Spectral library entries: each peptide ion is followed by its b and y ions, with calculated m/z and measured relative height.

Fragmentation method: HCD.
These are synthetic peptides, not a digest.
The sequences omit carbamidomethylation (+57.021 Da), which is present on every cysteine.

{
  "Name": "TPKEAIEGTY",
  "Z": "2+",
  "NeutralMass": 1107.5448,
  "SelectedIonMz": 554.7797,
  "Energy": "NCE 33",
  "peaks": [[182.081, 100.0, "y1"], [199.108, 7.5, "b2"], [283.129, 38.6, "y2"], [327.203, 5.8, "b3"], [340.150, 4.3, "y3"], [385.208, 4.5, "b7^2+"], [413.719, 4.5, "b8^2+"], [456.245, 10.4, "b4"], [464.243, 5.8, "b9^2+"], [504.256, 2.8, "y9^2+"], [527.282, 22.6, "b5"], [640.366, 41.9, "b6"], [769.409, 33.1, "b7"], [826.430, 41.6, "b8"], [910.452, 8.9, "y8"], [927.478, 25.2, "b9"]]
}

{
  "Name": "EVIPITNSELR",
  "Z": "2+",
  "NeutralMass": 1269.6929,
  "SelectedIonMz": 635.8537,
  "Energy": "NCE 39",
  "peaks": [[175.119, 13.9, "y1"], [229.118, 54.8, "b2"], [288.203, 19.1, "y2"], [342.202, 1.1, "b3"], [416.730, 0.2, "y7^2+"], [417.246, 1.9, "y3"], [439.255, 0.5, "b4"], [465.256, 9.7, "y8^2+"], [504.278, 5.5, "y4"], [521.798, 0.4, "y9^2+"], [618.321, 10.9, "y5"], [719.368, 60.7, "y6"], [832.452, 20.0, "y7"], [929.505, 100.0, "y8"], [1042.589, 5.4, "y9"]]
}

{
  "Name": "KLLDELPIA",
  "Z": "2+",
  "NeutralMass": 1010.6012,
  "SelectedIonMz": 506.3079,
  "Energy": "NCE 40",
  "peaks": [[203.139, 5.8, "y2"], [242.186, 2.8, "b2"], [300.192, 13.5, "y3"], [355.270, 7.1, "b3"], [405.242, 0.3, "b7^2+"], [413.276, 0.7, "y4"], [470.297, 9.4, "b4"], [599.340, 34.4, "b5"], [712.424, 100.0, "b6"], [809.477, 3.9, "b7"], [922.561, 1.0, "b8"]]
}

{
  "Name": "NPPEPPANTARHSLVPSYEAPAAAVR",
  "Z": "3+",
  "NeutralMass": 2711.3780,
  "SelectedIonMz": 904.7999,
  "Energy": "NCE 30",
  "peaks": [[175.119, 5.9, "y1"], [212.103, 17.8, "b2"], [292.679, 1.6, "y6^2+"], [309.156, 7.4, "b3"], [438.198, 18.5, "b4"], [566.293, 16.0, "y11^2+"], [584.352, 13.0, "y6"], [615.828, 1.8, "y12^2+"], [655.389, 12.7, "y7"], [741.876, 6.5, "b14^2+"], [784.415, 8.2, "y15^2+"], [784.431, 8.2, "y8"], [791.410, 16.1, "b15^2+"], [883.453, 2.1, "b17^2+"], [897.984, 2.4, "y17^2+"], [947.495, 7.1, "y9"], [948.508, 4.8, "y18^2+"], [1005.529, 2.8, "y19^2+"], [1034.526, 5.8, "y10"], [1089.574, 16.1, "y21^2+"], [1131.579, 65.8, "y11"], [1138.101, 100.0, "y22^2+"], [1202.622, 13.2, "y23^2+"], [1230.648, 6.9, "y12"], [1251.148, 77.8, "y24^2+"], [1343.732, 2.8, "y13"]]
}

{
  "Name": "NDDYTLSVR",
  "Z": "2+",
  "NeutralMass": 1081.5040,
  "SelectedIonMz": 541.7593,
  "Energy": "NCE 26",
  "peaks": [[175.119, 10.0, "y1"], [230.077, 55.6, "b2"], [274.187, 6.8, "y2"], [345.104, 43.2, "b3"], [361.219, 43.0, "y3"], [369.711, 3.7, "y6^2+"], [474.303, 50.0, "y4"], [508.167, 8.2, "b4"], [575.351, 100.0, "y5"], [609.215, 3.9, "b5"], [738.414, 70.5, "y6"], [853.441, 87.2, "y7"], [968.468, 19.1, "y8"]]
}

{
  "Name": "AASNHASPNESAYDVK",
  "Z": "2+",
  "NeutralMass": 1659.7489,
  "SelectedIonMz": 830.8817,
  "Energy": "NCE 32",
  "peaks": [[143.081, 8.6, "b2"], [147.113, 63.8, "y1"], [230.114, 9.7, "b3"], [246.181, 100.0, "y2"], [361.208, 28.1, "y3"], [481.215, 68.0, "b5"], [490.215, 7.3, "b10^2+"], [524.271, 50.9, "y4"], [533.731, 8.3, "b11^2+"], [552.253, 80.2, "b6"], [595.309, 21.9, "y5"], [639.284, 78.6, "b7"], [650.781, 6.0, "b13^2+"], [659.307, 18.7, "y12^2+"], [682.341, 22.6, "y6"], [708.295, 6.3, "b14^2+"], [716.329, 6.1, "y13^2+"], [759.845, 10.2, "y14^2+"], [795.363, 5.8, "y15^2+"], [811.383, 8.9, "y7"], [850.380, 10.2, "b9"], [925.426, 8.0, "y8"], [979.423, 14.9, "b10"], [1022.479, 89.4, "y9"], [1066.455, 13.5, "b11"], [1109.511, 95.1, "y10"], [1137.492, 26.0, "b12"], [1180.548, 61.9, "y11"], [1317.607, 16.2, "y12"], [1415.582, 51.1, "b14"], [1514.651, 16.1, "b15"]]
}

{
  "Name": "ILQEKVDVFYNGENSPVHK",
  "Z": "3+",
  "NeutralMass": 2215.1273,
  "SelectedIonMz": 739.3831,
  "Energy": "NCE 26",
  "peaks": [[147.113, 56.3, "y1"], [227.175, 39.3, "b2"], [284.166, 14.5, "y5^2+"], [284.172, 14.5, "y2"], [355.234, 16.5, "b3"], [434.220, 12.9, "y8^2+"], [480.293, 14.4, "y4"], [491.241, 11.7, "y9^2+"], [567.325, 17.7, "y5"], [572.773, 17.1, "y10^2+"], [618.337, 15.7, "b10^2+"], [646.307, 18.6, "y11^2+"], [681.368, 53.4, "y6"], [866.936, 18.1, "y15^2+"], [867.432, 94.8, "y8"], [925.535, 52.6, "b8"], [931.458, 23.4, "y16^2+"], [981.475, 100.0, "y9"], [995.487, 80.4, "y17^2+"], [1072.604, 75.3, "b9"], [1144.538, 24.5, "y10"], [1235.667, 19.6, "b10"]]
}

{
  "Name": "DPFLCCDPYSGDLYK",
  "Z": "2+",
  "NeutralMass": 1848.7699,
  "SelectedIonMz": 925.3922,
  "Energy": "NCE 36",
  "peaks": [[147.113, 15.4, "y1"], [213.087, 69.2, "b2"], [310.176, 25.5, "y2"], [360.155, 100.0, "b3"], [423.260, 14.1, "y3"], [473.239, 18.2, "b4"], [538.287, 8.5, "y4"], [595.309, 18.7, "y5"], [682.341, 30.7, "y6"], [793.301, 6.1, "b6"], [845.404, 6.0, "y7"], [908.328, 7.7, "b7"], [942.457, 85.4, "y8"], [1057.484, 9.4, "y9"], [1217.514, 10.7, "y10"], [1377.545, 13.2, "y11"], [1490.629, 6.9, "y12"]]
}